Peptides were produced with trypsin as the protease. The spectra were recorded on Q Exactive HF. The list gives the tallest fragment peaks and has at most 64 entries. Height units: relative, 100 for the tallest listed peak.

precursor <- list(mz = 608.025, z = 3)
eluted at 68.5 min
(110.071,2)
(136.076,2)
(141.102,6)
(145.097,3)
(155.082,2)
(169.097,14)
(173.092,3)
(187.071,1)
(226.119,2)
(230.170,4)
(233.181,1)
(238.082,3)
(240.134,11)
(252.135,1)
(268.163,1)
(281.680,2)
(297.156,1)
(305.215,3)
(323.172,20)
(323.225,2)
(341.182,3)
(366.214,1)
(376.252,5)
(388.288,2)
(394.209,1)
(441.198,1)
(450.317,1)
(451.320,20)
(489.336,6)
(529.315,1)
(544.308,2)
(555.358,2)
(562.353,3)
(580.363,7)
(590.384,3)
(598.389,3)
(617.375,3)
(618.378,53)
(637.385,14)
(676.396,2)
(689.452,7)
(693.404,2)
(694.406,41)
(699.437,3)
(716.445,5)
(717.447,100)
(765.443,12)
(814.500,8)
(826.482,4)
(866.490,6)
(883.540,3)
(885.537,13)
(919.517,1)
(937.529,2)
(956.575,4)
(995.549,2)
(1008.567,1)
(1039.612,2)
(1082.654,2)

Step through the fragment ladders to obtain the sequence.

The uncharged mass of the precursor at m/z 608.025 (3+) is 1821.053 Da.

The y ladder begins at 19.018 (water plus a proton) and is read from the C-terminus:
y1 451.320: +432.302 = K(+304.21)
y2 580.363: +129.043 = E
y3 637.385: +57.022 = G
y4 694.406: +57.021 = G
y5 765.443: +71.037 = A
y6 866.490: +101.047 = T
y7 937.529: +71.039 = A
y8 1008.567: +71.038 = A
What remains between the final y ion and the whole peptide (MH+)? 813.49 = unidentified residues

b ladder from the N-terminus, baseline proton = 1.007:
b1 376.252: +375.245 = A with the terminal +304.21
b2 489.336: +113.084 = L/I
b3 618.378: +129.042 = E
b4 717.447: +99.069 = V
b5 814.500: +97.053 = P
b6 885.537: +71.037 = A
b7 956.575: +71.038 = A

matched_peptide = [+304.2071]-ALEVPAATAGGEK[+304.2071]; calculated_mass = 1821.049 Da. The masses do not tell L from I, so that choice is not read from the ladders.

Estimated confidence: 0.99
Ions assigned:
* 141.102 = int. PA-CO
* 145.097 = int. AT-CO
* 155.082 = int. AT-H2O
* 169.097 = int. PA
* 173.092 = int. AT
* 187.071 = int. GE
* 240.134 = int. PAA
* 281.680 = y2-H2O^2
* 305.215 = whole tag
* 341.182 = int. PAAT
* 376.252 = b1
* 451.320 = y1
* 489.336 = b2
* 544.308 = y9-H2O^2
* 562.353 = y2-H2O
* 580.363 = y2
* 590.384 = a3
* 618.378 = b3
* 637.385 = y3
* 676.396 = y4-H2O
* 689.452 = a4
* 694.406 = y4
* 699.437 = b4-H2O
* 717.447 = b4
* 765.443 = y5
* 814.500 = b5
* 866.490 = y6
* 885.537 = b6
* 919.517 = y7-H2O
* 937.529 = y7
* 956.575 = b7
* 1008.567 = y8
* 1039.612 = b8-H2O